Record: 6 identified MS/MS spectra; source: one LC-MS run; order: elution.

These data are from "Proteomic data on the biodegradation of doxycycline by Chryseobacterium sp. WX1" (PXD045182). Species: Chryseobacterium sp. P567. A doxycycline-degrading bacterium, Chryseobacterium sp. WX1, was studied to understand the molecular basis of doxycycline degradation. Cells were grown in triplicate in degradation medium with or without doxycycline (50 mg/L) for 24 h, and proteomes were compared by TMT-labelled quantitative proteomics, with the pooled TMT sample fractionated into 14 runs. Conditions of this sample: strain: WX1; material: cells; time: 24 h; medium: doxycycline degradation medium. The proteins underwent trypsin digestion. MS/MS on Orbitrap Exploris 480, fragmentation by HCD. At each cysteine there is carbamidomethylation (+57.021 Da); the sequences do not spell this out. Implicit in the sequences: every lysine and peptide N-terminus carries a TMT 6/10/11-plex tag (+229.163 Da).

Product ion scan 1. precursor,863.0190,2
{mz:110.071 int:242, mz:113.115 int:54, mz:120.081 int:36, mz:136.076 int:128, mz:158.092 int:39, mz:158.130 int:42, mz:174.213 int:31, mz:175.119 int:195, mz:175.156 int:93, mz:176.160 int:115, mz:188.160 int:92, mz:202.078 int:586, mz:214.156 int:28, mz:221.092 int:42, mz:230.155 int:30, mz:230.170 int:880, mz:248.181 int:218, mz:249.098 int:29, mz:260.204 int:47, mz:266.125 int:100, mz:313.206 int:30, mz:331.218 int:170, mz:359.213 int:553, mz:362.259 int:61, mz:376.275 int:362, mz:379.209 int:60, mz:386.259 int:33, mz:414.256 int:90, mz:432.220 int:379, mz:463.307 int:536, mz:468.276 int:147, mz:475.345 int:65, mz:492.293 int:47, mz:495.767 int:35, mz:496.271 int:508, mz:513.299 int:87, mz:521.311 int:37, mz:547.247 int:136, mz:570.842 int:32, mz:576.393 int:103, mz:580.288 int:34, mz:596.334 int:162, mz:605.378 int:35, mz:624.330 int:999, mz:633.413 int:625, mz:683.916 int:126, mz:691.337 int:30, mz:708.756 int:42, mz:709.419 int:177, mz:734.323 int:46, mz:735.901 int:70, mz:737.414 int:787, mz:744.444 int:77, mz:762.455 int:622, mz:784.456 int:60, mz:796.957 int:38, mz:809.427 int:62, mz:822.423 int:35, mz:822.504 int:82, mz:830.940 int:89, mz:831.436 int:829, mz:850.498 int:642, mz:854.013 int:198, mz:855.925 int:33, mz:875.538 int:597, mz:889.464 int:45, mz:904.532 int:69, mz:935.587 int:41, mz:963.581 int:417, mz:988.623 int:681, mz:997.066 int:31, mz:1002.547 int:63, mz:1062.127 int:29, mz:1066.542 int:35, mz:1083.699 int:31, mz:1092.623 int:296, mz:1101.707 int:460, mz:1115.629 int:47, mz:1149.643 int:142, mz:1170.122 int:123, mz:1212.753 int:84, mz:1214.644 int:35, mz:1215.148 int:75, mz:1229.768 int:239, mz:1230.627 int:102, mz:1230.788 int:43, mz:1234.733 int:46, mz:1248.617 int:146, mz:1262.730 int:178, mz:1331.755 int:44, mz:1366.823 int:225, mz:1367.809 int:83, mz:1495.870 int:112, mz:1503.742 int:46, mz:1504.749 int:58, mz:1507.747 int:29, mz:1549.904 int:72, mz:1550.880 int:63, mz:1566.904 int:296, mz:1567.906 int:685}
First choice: EHQILIEGISK
Conf.: confident, 99%
Lower-ranked matches: none found
Mods: only the fixed ones | Explained intensity: 64% | Order taken from the database: none
Explained peaks: 110.071: Imm-H, 230.170: cleaved tag, 266.125: int(HQ), 331.218: a_1, 359.213: b_1, 376.275: y_1, 379.209: int(HQI), 463.307: y_2, 468.276: a_2, 492.293: int(HQIL), 496.271: b_2, 576.393: y_3, 596.334: a_3, 624.330: b_3, 633.413: y_4, 683.916: y_10^2, 709.419: a_4, 737.414: b_4, 744.444: y_5-18, 762.455: y_5, 822.504: a_5, 850.498: b_5, 854.013: parent-18^2, 875.538: y_6, 935.587: a_6, 963.581: b_6, 988.623: y_7, 1083.699: y_8-18, 1092.623: b_7, 1101.707: y_8, 1149.643: b_8, 1229.768: y_9, 1234.733: a_9, 1262.730: b_9, 1331.755: b_10-18, 1366.823: y_10

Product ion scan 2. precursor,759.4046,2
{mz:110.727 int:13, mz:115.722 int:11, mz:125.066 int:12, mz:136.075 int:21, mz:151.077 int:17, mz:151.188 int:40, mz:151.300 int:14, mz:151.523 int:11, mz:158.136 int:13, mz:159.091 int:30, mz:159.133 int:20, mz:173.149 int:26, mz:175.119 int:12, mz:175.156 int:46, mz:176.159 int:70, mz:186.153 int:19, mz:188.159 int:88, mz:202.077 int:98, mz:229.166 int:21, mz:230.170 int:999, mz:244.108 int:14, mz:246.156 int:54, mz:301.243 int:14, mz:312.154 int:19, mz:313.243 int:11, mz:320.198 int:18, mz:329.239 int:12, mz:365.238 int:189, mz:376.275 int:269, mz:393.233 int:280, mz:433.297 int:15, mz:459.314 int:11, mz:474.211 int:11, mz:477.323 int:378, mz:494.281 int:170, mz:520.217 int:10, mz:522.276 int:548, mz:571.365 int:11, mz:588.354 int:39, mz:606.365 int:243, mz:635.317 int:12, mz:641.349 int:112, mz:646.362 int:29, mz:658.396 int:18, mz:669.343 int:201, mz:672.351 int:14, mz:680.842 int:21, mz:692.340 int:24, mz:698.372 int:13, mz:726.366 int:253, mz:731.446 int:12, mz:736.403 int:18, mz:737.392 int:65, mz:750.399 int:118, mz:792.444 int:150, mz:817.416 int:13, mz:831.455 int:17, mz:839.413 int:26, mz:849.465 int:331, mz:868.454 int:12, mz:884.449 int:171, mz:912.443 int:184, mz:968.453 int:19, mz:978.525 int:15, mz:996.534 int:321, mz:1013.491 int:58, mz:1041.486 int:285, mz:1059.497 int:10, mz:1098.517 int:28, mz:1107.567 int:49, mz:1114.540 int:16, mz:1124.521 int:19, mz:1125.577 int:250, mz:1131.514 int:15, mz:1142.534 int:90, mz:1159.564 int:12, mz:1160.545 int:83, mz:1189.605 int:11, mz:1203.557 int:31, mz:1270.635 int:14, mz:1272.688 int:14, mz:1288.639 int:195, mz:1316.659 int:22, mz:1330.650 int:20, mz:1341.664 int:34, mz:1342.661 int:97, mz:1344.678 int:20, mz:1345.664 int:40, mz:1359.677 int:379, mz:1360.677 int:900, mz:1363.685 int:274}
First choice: YEFGWETK
Conf.: confident, 99%
Lower-ranked matches: none found
Mods: only the fixed ones | Explained intensity: 65% | Order taken from the database: none
Explained peaks: 136.075: Imm-Y, 159.091: Imm-W, 230.170: cleaved tag, 244.108: int(GW), 365.238: a_1, 376.275: y_1, 393.233: b_1, 459.314: y_2-18, 477.323: y_2, 494.281: a_2, 520.217: int(EFGW), 522.276: b_2, 588.354: y_3-18, 606.365: y_3, 641.349: a_3, 669.343: b_3, 698.372: a_4, 726.366: b_4, 750.399: parent-18^2, 792.444: y_4, 831.455: y_5-18, 849.465: y_5, 884.449: a_5, 912.443: b_5, 978.525: y_6-18, 996.534: y_6, 1013.491: a_6, 1041.486: b_6, 1107.567: y_7-18, 1114.540: a_7, 1124.521: b_7-18, 1125.577: y_7, 1142.534: b_7

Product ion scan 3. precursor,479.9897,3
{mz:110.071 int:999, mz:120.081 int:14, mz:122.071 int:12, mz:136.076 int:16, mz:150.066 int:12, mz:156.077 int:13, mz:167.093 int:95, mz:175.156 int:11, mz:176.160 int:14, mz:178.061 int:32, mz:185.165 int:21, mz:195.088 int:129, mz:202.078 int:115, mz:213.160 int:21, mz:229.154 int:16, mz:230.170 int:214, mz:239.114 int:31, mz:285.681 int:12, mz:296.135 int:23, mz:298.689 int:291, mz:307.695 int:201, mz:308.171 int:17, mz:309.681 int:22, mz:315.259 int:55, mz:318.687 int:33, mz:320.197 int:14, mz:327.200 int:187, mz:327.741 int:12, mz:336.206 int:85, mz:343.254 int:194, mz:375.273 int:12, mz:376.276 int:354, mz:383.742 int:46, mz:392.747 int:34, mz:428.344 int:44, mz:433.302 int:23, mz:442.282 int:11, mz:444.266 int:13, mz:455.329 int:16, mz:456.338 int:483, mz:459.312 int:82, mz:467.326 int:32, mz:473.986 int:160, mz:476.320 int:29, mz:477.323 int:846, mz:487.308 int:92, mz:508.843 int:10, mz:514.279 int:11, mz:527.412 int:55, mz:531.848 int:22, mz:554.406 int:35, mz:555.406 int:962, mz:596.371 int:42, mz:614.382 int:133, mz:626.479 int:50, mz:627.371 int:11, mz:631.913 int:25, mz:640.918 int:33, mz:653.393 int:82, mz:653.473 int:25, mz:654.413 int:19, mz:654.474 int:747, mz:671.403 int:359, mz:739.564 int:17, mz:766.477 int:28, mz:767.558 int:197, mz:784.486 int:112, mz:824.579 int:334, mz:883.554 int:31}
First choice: LIVVLGHTK
Conf.: confident, 99%
Lower-ranked matches: none found
Mods: only the fixed ones | Explained intensity: 91% | Order taken from the database: none
Explained peaks: 110.071: Imm-H, 167.093: int(GH-28), 185.165: int(IV-28), 195.088: int(GH), 213.160: int(IV), 230.170: cleaved tag, 239.114: int(HT), 296.135: int(GHT), 298.689: y_3-18^2, 307.695: y_3^2, 308.171: int(LGH), 315.259: a_1, 327.200: y_4-18^2, 336.206: y_4^2, 343.254: b_1, 376.276: y_1, 383.742: y_5-18^2, 392.747: y_5^2, 428.344: a_2, 442.282: y_6^2, 456.338: b_2, 459.312: y_2-18, 473.986: parent-18^3, 477.323: y_2, 527.412: a_3, 531.848: b_8^2, 555.406: b_3, 596.371: y_3-18, 614.382: y_3, 626.479: a_4, 653.393: y_4-18, 654.474: b_4, 671.403: y_4, 739.564: a_5, 766.477: y_5-18, 767.558: b_5, 784.486: y_5, 824.579: b_6, 883.554: y_6

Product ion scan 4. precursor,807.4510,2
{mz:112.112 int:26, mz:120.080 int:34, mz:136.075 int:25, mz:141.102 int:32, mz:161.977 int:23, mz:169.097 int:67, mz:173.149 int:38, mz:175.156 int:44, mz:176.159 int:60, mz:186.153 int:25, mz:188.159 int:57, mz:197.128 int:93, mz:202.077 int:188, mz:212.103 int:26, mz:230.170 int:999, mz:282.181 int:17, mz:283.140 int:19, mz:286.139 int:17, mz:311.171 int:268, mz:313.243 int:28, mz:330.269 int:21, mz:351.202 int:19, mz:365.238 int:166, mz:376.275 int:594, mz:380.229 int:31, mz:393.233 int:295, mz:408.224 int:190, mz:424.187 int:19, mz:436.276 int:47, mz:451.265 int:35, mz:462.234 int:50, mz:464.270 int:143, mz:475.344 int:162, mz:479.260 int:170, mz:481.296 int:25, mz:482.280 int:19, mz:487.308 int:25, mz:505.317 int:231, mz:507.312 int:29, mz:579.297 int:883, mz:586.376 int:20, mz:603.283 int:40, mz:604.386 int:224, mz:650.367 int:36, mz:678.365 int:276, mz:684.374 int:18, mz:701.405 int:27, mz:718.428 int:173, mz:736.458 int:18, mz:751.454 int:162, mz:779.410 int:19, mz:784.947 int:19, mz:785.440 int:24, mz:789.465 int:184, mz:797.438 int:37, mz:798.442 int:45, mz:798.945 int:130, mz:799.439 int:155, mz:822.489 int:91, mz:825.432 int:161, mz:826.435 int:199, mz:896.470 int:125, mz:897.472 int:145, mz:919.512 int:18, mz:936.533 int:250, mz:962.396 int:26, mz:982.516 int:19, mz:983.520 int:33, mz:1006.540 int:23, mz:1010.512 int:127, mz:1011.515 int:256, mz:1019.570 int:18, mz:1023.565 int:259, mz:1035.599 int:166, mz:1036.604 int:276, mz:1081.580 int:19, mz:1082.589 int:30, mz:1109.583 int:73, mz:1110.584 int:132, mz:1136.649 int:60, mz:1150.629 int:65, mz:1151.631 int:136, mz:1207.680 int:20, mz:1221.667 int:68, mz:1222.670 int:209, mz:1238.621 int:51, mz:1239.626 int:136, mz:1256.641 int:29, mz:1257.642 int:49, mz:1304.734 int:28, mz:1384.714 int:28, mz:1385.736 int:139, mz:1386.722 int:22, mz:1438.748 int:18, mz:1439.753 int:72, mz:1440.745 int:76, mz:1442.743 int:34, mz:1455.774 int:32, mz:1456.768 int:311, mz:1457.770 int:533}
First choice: YADVFANVEK
Conf.: confident, 99%
Lower-ranked matches: none found
Mods: only the fixed ones | Explained intensity: 49% | Order taken from the database: none
Explained peaks: 120.080: Imm-F, 136.075: Imm-Y, 230.170: cleaved tag, 286.139: int(ADV), 365.238: a_1, 376.275: y_1, 393.233: b_1, 436.276: a_2, 464.270: b_2, 487.308: y_2-18, 505.317: y_2, 579.297: b_3, 586.376: y_3-18, 604.386: y_3, 650.367: a_4, 678.365: b_4, 701.405: y_4-17, 718.428: y_4, 789.465: y_5, 797.438: a_5, 798.442: parent-18^2, 825.432: b_5, 896.470: b_6, 919.512: y_6-17, 936.533: y_6, 982.516: a_7, 1010.512: b_7, 1035.599: y_7, 1081.580: a_8, 1109.583: b_8, 1150.629: y_8, 1221.667: y_9, 1238.621: b_9

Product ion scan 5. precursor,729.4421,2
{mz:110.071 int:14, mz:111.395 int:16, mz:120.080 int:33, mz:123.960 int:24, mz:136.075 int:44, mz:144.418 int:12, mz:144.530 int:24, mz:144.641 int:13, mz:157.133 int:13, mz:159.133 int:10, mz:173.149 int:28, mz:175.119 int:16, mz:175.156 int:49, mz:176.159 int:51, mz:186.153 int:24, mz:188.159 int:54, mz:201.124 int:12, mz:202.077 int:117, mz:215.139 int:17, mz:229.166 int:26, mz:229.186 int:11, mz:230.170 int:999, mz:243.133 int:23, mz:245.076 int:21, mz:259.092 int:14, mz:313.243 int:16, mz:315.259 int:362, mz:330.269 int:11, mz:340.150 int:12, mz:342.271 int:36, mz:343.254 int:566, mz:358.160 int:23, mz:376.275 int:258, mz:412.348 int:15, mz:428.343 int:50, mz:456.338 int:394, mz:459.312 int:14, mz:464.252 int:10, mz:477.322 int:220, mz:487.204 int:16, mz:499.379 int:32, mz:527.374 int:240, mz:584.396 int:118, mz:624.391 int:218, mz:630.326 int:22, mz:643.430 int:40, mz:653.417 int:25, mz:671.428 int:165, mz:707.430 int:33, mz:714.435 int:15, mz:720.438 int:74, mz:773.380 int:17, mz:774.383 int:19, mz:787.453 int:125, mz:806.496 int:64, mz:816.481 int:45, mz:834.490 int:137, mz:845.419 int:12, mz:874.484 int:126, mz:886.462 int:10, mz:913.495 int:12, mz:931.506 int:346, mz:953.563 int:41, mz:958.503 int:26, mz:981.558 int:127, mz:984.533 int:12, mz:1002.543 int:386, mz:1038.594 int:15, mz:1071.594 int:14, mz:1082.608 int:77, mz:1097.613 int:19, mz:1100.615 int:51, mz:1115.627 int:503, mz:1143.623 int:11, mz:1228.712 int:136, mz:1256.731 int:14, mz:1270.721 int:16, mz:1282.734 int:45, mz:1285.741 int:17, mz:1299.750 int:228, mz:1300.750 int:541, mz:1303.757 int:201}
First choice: ILAGSYFTK
Conf.: confident, 99%
Lower-ranked matches: none found
Mods: only the fixed ones | Explained intensity: 73% | Order taken from the database: none
Explained peaks: 120.080: Imm-F, 136.075: Imm-Y, 230.170: cleaved tag, 315.259: a_1, 343.254: b_1, 376.275: y_1, 428.343: a_2, 456.338: b_2, 459.312: y_2-18, 477.322: y_2, 499.379: a_3, 527.374: b_3, 584.396: b_4, 624.391: y_3, 643.430: a_5, 653.417: b_5-18, 671.428: b_5, 720.438: parent-18^2, 787.453: y_4, 806.496: a_6, 816.481: b_6-18, 834.490: b_6, 874.484: y_5, 913.495: y_6-18, 931.506: y_6, 953.563: a_7, 981.558: b_7, 984.533: y_7-18, 1002.543: y_7, 1082.608: b_8, 1097.613: y_8-18, 1115.627: y_8

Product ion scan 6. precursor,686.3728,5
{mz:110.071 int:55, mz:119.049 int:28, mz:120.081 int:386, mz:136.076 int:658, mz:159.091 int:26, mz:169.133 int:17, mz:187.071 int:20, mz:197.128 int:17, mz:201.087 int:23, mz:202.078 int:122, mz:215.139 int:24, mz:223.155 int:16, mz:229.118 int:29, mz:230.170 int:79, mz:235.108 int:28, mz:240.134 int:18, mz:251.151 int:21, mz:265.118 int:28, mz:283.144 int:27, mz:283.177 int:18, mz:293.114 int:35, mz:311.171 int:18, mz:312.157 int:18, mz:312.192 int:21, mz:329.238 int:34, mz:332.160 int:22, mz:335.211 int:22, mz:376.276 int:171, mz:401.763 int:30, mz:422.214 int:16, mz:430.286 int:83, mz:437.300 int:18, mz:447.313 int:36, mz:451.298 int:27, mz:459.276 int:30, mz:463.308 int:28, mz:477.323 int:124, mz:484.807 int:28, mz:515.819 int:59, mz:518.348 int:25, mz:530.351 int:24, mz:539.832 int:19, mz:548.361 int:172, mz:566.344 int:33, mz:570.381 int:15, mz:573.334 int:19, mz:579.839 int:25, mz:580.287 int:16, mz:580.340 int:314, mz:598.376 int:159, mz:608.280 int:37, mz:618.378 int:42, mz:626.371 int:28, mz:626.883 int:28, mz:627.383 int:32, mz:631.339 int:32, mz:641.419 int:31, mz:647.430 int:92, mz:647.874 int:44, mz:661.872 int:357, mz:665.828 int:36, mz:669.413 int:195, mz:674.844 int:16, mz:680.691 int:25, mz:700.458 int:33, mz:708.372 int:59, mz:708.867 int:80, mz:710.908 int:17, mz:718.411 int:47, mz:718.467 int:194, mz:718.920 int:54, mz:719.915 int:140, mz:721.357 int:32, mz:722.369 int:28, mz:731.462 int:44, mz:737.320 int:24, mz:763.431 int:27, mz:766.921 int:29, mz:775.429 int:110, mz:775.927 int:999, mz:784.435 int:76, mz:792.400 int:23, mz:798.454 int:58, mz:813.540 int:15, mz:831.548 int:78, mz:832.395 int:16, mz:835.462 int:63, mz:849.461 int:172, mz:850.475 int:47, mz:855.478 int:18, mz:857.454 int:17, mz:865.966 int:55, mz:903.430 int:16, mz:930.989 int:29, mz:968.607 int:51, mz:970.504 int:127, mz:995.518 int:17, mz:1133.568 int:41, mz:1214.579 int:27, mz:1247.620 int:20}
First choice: KSQVEEYLDFYEGEGVQHIAVATK
Conf.: confident, 99%
Lower-ranked matches: none found
Mods: only the fixed ones | Explained intensity: 71% | Order taken from the database: K1-Q3, G13-E14, V16-Q17
Explained peaks: 110.071: Imm-H, 120.081: Imm-F, 136.076: Imm-Y, 187.071: int(EG), 223.155: int(HI-28), 229.118: int(VE), 230.170: cleaved tag, 251.151: int(HI), 265.118: int(EY-28), 293.114: int(EY), 376.276: y_1, 401.763: b_3^2, 422.214: int(GVQH), 451.298: b_4^2, 477.323: y_2, 484.807: y_7^2, 515.819: b_5^2, 530.351: y_3-18, 539.832: y_8-18^2, 548.361: y_3, 580.340: b_6^2, 598.376: y_9^2, 626.883: y_10^2, 627.383: y_10^2 isotope, 647.430: y_4, 661.872: b_7^2, 700.458: y_5-18, 710.908: y_12-18^2, 718.411: b_8^2, 718.467: y_5, 719.915: y_12^2, 766.921: b_9-18^2, 775.429: y_13-18^2, 775.927: b_9^2, 784.435: y_13^2, 813.540: y_6-18, 831.548: y_6, 849.461: b_10^2, 857.454: y_14-17^2, 865.966: y_14^2, 930.989: b_11^2, 968.607: y_7, 995.518: b_12^2